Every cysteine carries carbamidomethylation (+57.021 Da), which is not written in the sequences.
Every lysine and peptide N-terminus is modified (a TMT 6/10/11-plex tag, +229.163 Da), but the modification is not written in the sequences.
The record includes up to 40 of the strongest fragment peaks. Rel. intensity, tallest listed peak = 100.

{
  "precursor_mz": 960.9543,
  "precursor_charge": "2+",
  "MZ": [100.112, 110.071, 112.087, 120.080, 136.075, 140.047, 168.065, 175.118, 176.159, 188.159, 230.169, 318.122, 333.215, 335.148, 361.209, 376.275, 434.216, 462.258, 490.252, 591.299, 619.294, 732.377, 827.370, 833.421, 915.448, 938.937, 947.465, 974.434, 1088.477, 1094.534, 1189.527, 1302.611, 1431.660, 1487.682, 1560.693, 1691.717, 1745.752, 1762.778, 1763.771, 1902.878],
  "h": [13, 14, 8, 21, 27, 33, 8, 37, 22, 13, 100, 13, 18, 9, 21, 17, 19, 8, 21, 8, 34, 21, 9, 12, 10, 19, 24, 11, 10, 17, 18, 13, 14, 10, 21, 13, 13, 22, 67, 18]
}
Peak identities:
175.118  y1 +R
335.148  y2 +C
434.216  y3 +V
827.370  y6 +YTE
974.434  y7 +F
1088.477  y8 +N
1189.527  y9 +T
1302.611  y10 +L
1431.660  y11 +E
1560.693  y12 +E
361.209  b1 +M
490.252  b2 +E
619.294  b3 +E
732.377  b4 +L
833.421  b5 +T
947.465  b6 +N
1094.534  b7 +F
1487.682  b10 +YTE
318.122  y2-NH3
333.215  a1
462.258  a2
591.299  a3
112.087  immonium R-NH3
120.080  immonium F
136.075  immonium Y
230.169  tag ion
Assignment: MEELTNFYTEVCR
Chance of being right: 99%
Competing matches: none in contention
PTMs: only the fixed ones; Calculated mass: 1919.8960 Da; Share of listed intensity explained: 65%; Backbone bonds with an ion: 10 of 12; Residues whose order the peaks leave open: Y8-E10

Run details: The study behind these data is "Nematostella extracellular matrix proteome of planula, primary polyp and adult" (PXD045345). Sample from Nematostella vectensis. Conditions of this sample: material: decellularized mesoglea (extracellular matrix). The digestion used trypsin. Data were collected on Q Exactive.